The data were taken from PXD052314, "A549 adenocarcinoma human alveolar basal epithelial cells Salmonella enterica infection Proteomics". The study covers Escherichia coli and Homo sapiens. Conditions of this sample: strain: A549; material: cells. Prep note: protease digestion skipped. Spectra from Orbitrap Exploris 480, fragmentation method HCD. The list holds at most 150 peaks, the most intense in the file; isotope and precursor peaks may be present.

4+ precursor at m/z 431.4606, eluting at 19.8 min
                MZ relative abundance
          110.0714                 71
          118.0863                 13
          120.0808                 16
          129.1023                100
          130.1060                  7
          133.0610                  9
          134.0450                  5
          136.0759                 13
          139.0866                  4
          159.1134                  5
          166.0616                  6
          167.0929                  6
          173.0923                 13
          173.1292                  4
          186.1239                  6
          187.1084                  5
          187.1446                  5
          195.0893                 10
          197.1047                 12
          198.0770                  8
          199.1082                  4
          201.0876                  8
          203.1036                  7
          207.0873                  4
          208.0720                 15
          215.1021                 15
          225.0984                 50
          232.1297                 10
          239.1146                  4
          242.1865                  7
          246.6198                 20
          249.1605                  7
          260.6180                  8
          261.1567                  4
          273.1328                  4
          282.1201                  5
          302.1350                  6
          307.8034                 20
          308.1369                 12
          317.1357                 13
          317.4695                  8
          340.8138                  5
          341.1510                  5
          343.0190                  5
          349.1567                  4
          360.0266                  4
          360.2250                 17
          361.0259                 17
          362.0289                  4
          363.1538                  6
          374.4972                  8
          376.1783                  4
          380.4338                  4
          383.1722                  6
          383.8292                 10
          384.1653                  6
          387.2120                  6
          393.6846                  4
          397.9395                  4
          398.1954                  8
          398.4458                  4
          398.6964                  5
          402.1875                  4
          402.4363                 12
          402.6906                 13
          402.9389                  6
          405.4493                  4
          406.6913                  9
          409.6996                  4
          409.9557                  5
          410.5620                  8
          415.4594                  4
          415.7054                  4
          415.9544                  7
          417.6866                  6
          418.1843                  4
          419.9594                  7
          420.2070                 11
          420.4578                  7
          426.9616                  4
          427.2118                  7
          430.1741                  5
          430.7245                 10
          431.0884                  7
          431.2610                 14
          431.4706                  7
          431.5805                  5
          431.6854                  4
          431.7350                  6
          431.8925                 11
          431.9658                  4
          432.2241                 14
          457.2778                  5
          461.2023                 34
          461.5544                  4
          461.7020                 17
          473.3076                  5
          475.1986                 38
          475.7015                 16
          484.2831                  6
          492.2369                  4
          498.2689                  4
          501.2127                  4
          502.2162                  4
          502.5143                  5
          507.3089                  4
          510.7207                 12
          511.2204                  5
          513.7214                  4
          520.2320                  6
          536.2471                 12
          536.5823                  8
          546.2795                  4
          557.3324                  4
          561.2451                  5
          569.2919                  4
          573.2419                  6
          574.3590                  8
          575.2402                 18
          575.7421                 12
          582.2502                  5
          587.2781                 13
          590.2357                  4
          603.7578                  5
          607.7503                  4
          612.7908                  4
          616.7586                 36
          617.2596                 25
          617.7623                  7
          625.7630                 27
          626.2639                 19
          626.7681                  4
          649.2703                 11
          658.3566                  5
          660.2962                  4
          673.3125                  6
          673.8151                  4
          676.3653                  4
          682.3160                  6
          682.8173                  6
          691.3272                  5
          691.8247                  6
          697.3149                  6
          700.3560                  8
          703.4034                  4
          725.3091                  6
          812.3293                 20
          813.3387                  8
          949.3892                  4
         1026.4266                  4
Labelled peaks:
immonium H	110.0714
y1	118.0863
immonium Y	136.0759
int. HG-CO	167.0929
int. AE-CO	173.0923
int. HG	195.0893
a2	197.1047
int. AE	201.0876
b2-H2O	207.0873
y2-NH3	215.1021
b2	225.0984
y2	232.1297
int. TH	239.1146
int. IK	242.1865
b5++	260.6180
b3	282.1201
int. AET	302.1350
b8+++	317.1357
b8+++ isotope	317.4695
b9+++	340.8138
b9+++ isotope	341.1510
y3	360.2250
b4	383.1722
b10+++	383.8292
b10+++ isotope	384.1653
precursor-H2O++++	426.9616
precursor-NH3++++	427.2118
int. HEY	430.1741
int. TIKN	457.2778
y4	473.3076
b8++	475.1986
b8++ isotope	475.7015
int. EYHA	501.2127
b5-H2O	502.2162
b9++	510.7207
b9++ isotope	511.2204
b5	520.2320
y5-NH3	557.3324
y5	574.3590
b10++	575.2402
b10++ isotope	575.7421
b11-H2O++	616.7586
b11-H2O++ isotope	617.2596
b11-H2O++ 2nd isotope	617.7623
b11++	625.7630
b11++ isotope	626.2639
b11++ 2nd isotope	626.7681
b6	649.2703
b12-H2O++	673.3125
b12-H2O++ isotope	673.8151
b12++	682.3160
b12++ isotope	682.8173
y6	703.4034
b7	812.3293
b7 isotope	813.3387
b8	949.3892
Candidates, best first:
1) SHGTHEYHAETIKNV 99%
Calculated mass: 1721.8121 Da; Share of listed intensity explained: 47%; Bonds covered: 13 of 14; Neutral mass: 1721.813 Da; Residues the ladder does not order: S1-H2